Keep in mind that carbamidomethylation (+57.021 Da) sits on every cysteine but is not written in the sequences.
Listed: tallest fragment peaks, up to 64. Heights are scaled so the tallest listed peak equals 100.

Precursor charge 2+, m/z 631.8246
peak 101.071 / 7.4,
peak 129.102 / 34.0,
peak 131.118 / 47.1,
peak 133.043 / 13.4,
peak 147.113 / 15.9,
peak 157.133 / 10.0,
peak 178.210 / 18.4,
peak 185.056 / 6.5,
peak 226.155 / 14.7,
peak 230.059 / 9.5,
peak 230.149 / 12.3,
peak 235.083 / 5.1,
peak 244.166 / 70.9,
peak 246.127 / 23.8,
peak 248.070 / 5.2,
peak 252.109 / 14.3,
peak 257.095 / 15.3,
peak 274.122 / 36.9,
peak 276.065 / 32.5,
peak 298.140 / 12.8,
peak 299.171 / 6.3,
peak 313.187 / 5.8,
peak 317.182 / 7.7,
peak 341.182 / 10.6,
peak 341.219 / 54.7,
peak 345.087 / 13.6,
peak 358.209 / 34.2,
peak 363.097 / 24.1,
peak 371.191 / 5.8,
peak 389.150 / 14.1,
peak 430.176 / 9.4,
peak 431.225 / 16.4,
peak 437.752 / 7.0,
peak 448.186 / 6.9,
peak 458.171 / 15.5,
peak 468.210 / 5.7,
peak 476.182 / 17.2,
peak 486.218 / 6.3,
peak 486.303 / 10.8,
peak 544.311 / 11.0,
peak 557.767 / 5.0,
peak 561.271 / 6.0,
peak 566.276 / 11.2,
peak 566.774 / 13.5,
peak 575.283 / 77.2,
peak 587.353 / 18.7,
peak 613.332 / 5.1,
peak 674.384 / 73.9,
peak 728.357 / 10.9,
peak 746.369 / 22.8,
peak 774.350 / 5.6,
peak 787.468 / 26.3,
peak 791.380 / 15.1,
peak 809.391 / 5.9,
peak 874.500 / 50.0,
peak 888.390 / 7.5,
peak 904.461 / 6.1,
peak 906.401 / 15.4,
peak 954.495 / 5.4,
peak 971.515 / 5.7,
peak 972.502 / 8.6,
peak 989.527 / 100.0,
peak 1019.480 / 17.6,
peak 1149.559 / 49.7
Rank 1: not identified

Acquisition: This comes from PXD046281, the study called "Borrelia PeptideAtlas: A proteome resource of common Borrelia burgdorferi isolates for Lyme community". In terms of species, the sample is from Borreliella burgdorferi.